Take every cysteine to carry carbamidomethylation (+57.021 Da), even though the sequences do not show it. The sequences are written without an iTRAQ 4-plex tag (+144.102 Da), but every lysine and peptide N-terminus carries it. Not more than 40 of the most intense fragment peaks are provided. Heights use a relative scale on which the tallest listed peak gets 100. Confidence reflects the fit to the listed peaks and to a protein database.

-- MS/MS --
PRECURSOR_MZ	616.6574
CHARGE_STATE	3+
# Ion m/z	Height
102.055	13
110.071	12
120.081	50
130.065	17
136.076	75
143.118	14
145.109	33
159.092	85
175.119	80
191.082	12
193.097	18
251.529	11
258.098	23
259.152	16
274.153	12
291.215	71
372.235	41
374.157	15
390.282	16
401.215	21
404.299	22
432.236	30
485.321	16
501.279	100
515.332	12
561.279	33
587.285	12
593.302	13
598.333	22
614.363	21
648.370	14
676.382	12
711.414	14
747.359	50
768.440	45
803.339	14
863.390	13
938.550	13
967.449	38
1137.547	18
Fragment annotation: 102.055 (imm(E)); 136.076 (imm(Y)); 145.109 (whole tag); 159.092 (imm(W)); 175.119 (y1); 372.235 (b2); 432.236 (y3); 501.279 (b3); 561.279 (y4); 598.333 (b4); 711.414 (b5); 747.359 (y5); 768.440 (b6); 938.550 (b8); 967.449 (y7); 1137.547 (y9)
Assignment: VQEPLGLGYWEAWR
Confidence in the match: near certain, 99%
PTMs: only the fixed ones
Molecular formula: C85[13C]3H126N21[15N]O22
Calculated mass: 1846.9488 Da
Precursor mass error: +0.8 ppm
Matched intensity: 60%
Backbone bonds with an ion: 11 of 13
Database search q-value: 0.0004
From protein: Sperm acrosome membrane-associated protein 3 (Spaca3, Q9D9X8)
Location: 191-204
Taxon: Mus musculus
Stretches of unproven order: V1-Q2, A12-W13

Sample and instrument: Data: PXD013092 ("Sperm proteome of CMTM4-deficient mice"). The biological material was derived from Mus musculus. Cmtm4 knockout mice made by CRISPR-Cas9 show male infertility. Sperm proteins from pooled knockout and wild-type mice were compared by iTRAQ-labelled quantitative proteomics. Proteins were digested with trypsin. Note that the instrument was Q Exactive.